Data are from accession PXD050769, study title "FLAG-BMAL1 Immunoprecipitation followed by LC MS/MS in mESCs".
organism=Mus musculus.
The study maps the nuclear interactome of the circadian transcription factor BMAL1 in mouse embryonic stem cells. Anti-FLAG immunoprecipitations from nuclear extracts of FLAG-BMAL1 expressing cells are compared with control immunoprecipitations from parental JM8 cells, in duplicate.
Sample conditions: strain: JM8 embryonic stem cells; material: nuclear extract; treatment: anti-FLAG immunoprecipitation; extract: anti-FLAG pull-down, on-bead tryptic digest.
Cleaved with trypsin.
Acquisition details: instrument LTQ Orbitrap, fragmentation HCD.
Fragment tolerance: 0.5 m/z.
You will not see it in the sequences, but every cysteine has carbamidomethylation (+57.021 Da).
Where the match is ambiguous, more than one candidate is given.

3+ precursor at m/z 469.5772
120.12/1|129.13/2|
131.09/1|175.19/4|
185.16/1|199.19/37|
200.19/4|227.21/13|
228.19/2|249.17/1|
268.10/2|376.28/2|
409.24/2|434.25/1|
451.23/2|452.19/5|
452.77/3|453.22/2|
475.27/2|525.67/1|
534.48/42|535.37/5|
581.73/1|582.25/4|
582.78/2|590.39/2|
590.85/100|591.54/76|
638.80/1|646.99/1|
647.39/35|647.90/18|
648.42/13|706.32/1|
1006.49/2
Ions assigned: 175.19 -> y(1), 376.28 -> y(3), 590.85 -> y(11)(2+), 647.39 -> y(12)(2+), 227.21 -> b(2), 199.19 -> a(2)
Suggested sequence: IIGRCTGTATNSR
Assignment confidence: 0.90
Could also be: -
Modified residues: only the fixed ones; Chemical formula: C55H99N21O20S; Explained intensity: 49%; Neutral mass: 1405.710 Da